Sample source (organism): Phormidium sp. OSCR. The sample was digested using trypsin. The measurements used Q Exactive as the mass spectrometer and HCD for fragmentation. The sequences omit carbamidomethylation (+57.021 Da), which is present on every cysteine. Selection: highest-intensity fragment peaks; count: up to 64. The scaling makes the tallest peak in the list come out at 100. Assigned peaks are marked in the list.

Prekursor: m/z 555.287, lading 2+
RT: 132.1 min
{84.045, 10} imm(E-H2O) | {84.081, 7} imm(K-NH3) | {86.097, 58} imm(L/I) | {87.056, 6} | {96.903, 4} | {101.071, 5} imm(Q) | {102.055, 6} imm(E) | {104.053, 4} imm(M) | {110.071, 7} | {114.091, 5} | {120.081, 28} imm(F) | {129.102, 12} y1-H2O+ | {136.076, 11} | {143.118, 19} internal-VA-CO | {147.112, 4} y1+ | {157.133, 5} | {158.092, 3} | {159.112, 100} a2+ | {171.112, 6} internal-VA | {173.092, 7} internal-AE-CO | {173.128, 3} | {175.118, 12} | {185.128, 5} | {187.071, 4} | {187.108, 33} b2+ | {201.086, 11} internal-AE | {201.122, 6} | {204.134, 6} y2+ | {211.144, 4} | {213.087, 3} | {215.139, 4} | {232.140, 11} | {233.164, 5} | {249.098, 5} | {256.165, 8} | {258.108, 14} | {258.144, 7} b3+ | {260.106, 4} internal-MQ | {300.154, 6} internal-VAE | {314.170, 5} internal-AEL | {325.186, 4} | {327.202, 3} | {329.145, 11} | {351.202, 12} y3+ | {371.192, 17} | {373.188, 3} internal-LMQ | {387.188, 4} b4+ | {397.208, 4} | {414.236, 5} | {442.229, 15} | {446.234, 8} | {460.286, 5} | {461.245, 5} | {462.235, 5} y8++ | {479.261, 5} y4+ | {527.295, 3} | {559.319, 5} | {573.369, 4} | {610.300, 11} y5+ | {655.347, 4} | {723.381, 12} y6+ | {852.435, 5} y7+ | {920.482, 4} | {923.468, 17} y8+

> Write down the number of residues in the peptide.
10 residues.

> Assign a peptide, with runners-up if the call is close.
SVAELMQFGK [almost certain, 99%]

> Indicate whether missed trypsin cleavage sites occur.
Missed cleavages: none.